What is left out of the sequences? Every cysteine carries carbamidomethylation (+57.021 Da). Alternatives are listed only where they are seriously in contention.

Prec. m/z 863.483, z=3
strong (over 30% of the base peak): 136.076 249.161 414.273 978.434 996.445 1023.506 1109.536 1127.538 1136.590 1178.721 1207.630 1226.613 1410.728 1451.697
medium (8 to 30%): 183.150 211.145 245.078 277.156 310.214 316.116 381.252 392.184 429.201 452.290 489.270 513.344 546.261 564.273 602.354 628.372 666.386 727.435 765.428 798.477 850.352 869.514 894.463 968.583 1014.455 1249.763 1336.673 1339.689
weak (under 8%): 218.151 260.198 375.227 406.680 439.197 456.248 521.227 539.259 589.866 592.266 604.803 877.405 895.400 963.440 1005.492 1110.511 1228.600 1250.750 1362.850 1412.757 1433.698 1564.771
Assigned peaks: 218.15 (y2 +AK), 414.27 (y4 +PV), 513.34 (y5 +V), 628.37 (y6 +D), 727.44 (y7 +V), 798.48 (y8 +A), 869.51 (y9 +A), 968.58 (y10 +V), 1178.72 (y12 +PL), 589.87 (y12^2), 1249.76 (y13 +A), 1362.85 (y14 +L), 539.26 (b6), 406.68 (b9^2 +GDT), 1014.46 (b11 +TT), 1127.54 (b12 +L), 564.27 (b12^2), 1226.61 (b13 +V), 1339.69 (b14 +L), 1410.73 (b15 +A), 895.40 (b10-H2O), 996.45 (b11-H2O), 1109.54 (b12-H2O), 604.80 (b13-H2O^2), 183.15 (int(PL-CO)), 211.15 (int(PL)), 310.21 (int(PLV)), 381.25 (int(VLAP)), 452.29 (int(PLVAA))
Interpretation: HSTGGVGDTTTLVLAPLVAAVDVPVAK [0.99]
Modifications: none; Bonds covered: 15 of 26; Protein: Pyrimidine-nucleoside phosphorylase (pdp, Q99SC3); Measured neutral mass: 2587.427 Da; Order taken from the database: H1-V6, G7-T9, P16-L17, P24-V25, A26-K27
Apparently also in the isolation window: YLDEALEEYINDLK (2+), giving 260.20 (y2), 277.16 (b2), 375.23 (y3), 392.18 (b3), 489.27 (y4), 521.23 (b4), 592.27 (b5), 602.35 (y5), 894.46 (y7), 963.44 (b8), 1023.51 (y8), 1136.59 (y9), 1207.63 (y10), 1336.67 (y11), 1451.70 (y12)

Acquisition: Sample origin: Staphylococcus aureus. The enzyme used for digestion was trypsin. The data come from Orbitrap Fusion Lumos.